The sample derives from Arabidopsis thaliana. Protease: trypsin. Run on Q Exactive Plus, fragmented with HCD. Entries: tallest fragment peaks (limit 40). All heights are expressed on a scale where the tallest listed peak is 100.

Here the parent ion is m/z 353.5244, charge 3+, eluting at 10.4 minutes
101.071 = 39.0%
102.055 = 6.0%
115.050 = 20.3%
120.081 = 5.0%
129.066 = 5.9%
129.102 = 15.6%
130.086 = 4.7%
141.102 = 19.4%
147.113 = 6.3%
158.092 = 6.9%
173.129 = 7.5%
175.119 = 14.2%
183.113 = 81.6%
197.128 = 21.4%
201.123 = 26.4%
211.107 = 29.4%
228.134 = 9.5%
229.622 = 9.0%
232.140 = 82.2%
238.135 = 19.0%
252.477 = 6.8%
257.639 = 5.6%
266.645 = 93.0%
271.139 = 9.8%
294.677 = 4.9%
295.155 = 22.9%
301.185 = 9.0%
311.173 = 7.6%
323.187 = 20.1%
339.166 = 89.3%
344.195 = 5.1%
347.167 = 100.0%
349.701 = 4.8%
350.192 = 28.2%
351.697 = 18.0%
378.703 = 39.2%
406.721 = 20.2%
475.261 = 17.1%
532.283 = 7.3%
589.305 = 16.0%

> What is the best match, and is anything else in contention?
{"EVQLK[+114.0429]DGR": 0.99}

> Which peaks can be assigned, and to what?
Q immonium (101.071); a1 (102.055); y1-NH3 (158.092); y1 (175.119); a2 (201.123); b2-H2O (211.107); int. VQ (228.134); y2 (232.140); y4++ (295.155); b3-H2O (339.166); y3 (347.167); y5++ (351.697); y6-H2O++ (406.721); y4 (589.305)